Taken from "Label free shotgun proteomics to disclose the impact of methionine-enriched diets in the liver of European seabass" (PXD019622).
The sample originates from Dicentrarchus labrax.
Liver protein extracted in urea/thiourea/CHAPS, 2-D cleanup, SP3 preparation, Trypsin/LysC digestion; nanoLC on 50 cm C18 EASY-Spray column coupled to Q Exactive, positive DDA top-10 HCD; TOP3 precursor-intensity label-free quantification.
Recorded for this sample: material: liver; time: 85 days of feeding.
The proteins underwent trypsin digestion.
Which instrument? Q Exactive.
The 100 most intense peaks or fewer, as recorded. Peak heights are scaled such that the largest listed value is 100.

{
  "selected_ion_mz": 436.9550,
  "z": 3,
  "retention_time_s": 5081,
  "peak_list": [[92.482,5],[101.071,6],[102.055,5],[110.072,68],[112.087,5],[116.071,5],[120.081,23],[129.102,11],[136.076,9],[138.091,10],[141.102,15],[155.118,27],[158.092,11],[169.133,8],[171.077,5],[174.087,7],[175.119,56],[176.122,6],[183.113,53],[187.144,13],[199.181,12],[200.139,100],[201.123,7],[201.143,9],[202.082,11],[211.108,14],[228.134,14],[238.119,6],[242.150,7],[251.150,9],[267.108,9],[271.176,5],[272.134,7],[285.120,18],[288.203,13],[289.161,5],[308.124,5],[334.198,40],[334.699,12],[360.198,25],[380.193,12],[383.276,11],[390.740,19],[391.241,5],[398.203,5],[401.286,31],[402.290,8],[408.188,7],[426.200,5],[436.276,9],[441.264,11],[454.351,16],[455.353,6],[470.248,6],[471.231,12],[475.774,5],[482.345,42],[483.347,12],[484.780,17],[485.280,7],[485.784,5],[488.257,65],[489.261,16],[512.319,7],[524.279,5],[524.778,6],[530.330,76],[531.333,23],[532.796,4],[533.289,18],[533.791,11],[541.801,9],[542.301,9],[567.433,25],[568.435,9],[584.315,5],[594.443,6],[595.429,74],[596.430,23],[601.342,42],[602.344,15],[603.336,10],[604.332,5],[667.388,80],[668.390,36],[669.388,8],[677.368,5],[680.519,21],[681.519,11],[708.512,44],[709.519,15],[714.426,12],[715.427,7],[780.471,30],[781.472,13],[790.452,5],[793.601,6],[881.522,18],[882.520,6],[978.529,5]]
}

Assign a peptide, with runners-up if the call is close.
RLLVILLQANR - 99%

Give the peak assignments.
101.071 = Imm-Q | 112.087 = Imm-R-NH3 | 158.092 = y1-NH3 | 175.119 = y1 | 176.122 = y1 iso1 | 272.134 = y2-NH3 | 289.161 = y2 | 360.198 = y3 | 383.276 = b3 | 454.351 = a4 | 455.353 = a4 iso1 | 470.248 = y4-H2O | 471.231 = y4-NH3 | 482.345 = b4 | 483.347 = b4 iso1 | 488.257 = y4 | 489.261 = y4 iso1 | 567.433 = a5 | 568.435 = a5 iso1 | 584.315 = y5-NH3 | 595.429 = b5 | 596.430 = b5 iso1 | 601.342 = y5 | 602.344 = y5 iso1 | 680.519 = a6 | 681.519 = a6 iso1 | 708.512 = b6 | 709.519 = b6 iso1 | 714.426 = y6 | 715.427 = y6 iso1
Probably mixed in: NLNSTLHELLR, charge 3, m/z 437.25; its peaks: 228.134 = b2 | 288.203 = y2 | 401.286 = y3 | 530.330 = y4 | 667.388 = y5 | 780.471 = y6 | 881.522 = y7